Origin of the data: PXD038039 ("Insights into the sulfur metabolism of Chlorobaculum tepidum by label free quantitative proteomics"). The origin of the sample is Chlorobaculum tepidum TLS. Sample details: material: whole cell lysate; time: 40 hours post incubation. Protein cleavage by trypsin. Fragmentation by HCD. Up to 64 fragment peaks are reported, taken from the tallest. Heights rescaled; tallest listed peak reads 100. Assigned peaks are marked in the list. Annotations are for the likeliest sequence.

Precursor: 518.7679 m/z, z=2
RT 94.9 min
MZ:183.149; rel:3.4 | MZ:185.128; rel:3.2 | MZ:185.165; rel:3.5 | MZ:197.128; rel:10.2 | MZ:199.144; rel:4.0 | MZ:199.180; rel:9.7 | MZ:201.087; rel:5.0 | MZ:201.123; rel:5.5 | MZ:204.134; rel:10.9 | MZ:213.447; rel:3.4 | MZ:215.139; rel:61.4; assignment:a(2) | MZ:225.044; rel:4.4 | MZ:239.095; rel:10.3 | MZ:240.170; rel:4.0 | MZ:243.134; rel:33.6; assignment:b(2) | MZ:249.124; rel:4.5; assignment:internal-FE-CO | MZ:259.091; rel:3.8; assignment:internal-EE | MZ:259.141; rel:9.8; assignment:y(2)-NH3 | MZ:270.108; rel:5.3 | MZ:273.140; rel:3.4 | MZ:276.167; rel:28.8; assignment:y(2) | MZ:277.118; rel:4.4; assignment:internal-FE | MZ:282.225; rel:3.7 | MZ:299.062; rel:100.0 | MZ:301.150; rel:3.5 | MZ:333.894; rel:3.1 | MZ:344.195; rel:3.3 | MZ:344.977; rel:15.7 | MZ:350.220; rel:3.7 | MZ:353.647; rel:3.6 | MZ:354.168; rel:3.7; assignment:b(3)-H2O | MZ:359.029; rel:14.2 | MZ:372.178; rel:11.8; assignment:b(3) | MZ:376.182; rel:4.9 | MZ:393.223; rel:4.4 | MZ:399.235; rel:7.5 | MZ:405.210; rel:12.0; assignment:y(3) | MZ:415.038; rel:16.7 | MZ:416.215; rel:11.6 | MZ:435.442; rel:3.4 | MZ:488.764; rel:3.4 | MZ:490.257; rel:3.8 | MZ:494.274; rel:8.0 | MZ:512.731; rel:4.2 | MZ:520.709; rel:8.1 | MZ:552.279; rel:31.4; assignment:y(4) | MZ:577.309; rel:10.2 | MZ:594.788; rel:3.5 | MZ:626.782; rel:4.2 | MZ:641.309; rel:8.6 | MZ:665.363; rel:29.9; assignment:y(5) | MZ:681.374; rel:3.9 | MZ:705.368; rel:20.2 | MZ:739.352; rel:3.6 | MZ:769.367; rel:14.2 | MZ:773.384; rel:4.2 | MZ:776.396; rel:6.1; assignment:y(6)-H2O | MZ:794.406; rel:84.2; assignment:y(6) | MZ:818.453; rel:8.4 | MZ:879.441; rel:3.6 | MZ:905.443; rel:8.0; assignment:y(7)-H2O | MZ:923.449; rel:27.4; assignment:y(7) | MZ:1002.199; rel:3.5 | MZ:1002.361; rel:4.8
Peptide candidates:
1) LEELFETR, probability 99%
Formula: C46H73N11O16; Calculated monoisotopic mass: 1035.5237 Da; Precursor mass error: -2.3 ppm; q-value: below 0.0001; Protein: Hydrolase, haloacid dehalogenase-like family (CT1315, Q8KCU5); Taxon: Chlorobaculum tepidum; Precursor neutral mass: 1035.521 Da; Order taken from the database: T7-R8